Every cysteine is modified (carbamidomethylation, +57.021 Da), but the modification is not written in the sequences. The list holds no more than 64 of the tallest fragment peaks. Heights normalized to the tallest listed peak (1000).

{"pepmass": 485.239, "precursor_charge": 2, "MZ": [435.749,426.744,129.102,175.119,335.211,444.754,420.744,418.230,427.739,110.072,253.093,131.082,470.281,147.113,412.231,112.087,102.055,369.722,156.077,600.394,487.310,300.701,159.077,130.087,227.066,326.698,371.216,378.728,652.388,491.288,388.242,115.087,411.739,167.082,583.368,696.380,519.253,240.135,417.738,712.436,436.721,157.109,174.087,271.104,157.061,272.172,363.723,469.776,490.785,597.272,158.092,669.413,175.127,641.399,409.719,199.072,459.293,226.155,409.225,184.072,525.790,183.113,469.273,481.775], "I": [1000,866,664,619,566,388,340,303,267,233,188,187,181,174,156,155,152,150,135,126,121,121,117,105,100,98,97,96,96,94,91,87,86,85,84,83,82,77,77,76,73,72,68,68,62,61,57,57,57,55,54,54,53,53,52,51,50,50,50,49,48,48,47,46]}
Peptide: none found
Measured neutral mass: 968.463 Da

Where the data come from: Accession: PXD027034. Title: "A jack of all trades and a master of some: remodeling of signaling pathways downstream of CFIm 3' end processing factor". organism=Homo sapiens. Recorded for this sample: material: cultured cells (cell line). The spectra were recorded on Q Exactive HF.